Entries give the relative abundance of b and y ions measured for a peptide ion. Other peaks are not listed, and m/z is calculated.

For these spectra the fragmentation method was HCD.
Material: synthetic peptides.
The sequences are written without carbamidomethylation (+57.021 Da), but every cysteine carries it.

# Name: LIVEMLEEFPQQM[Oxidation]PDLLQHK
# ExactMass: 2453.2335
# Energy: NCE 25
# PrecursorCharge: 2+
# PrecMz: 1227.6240
# m/z,Int.,label
284.172,76,y2
586.327,102,b5
638.398,89,y5
699.411,127,b6
828.454,145,b7
850.478,280,y7
957.496,341,b8
997.514,86,y8
1104.565,318,b9
1114.540,154,y18^2
1350.683,999,y11
1497.752,277,y12

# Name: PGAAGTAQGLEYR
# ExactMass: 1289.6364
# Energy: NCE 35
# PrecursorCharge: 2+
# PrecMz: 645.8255
# m/z,Int.,label
155.081,750,b2
175.119,265,y1
226.119,999,b3
297.156,321,b4
338.182,334,y2
354.177,100,b5
383.198,40,y6^2
455.225,60,b6
467.225,103,y3
526.262,42,b7
580.309,44,y4
637.330,428,y5
654.321,40,b8
711.342,33,b9
765.389,200,y6
836.426,397,y7
937.474,221,y8
953.469,62,b11
994.495,679,y9
1065.532,399,y10
1136.569,217,y11
1193.591,457,y12

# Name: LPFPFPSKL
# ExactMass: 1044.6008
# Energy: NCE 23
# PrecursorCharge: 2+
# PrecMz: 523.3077
# m/z,Int.,label
132.102,145,y1
211.144,368,b2
260.197,41,y2
344.705,82,y6^2
358.213,407,b3
418.239,511,y7^2
444.282,168,y4
457.760,81,b8^2
466.766,999,y8^2
591.350,51,y5
602.334,141,b5
688.403,979,y6
786.419,161,b7
835.471,481,y7
914.513,127,b8
932.524,150,y8